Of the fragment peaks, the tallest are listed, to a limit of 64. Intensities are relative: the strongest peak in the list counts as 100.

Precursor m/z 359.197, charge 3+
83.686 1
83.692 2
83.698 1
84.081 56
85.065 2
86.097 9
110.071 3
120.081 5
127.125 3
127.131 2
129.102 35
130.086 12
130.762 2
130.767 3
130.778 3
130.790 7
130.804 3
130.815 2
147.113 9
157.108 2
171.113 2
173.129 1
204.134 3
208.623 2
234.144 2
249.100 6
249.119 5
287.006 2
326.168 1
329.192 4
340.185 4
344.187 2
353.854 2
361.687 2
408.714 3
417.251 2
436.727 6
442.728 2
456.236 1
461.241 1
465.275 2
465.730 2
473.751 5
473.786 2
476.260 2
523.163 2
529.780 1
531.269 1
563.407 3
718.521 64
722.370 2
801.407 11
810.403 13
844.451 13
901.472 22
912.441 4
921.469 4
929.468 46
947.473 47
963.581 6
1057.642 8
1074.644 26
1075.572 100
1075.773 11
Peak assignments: 84.081: imm K-17; 129.102: y1-18; 130.086: y1-17; 147.113: y1; 204.134: y2; 344.187: b5(2+); 436.727: b7(2+); 456.236: b8-18(2+); 531.269: b4; 801.407: b6; 901.472: a8; 912.441: b8-17; 929.468: b8; 1075.572: parent
Top hit: RTWSRNAGK (prob. 0.99)
Calculated mass: 1074.5683 Da | Matched intensity: 50% | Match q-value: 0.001 | Protein match: Lipoamide acyltransferase component of branched-chain alpha-keto acid dehydrogenase complex, mitochondrial (DBT, P11182)

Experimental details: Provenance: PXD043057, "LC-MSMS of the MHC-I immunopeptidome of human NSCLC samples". Organism(s): Homo sapiens. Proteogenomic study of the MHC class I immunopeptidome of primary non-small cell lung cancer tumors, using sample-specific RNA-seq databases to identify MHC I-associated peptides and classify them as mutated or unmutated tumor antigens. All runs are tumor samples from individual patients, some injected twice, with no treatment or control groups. Conditions of this sample: material: lung tumor tissue; clinical group: non-small cell lung carcinoma; extract: MHC class I immunoprecipitation (W6/32), eluted peptides. Digestion enzyme: none used. Run on orbitrap.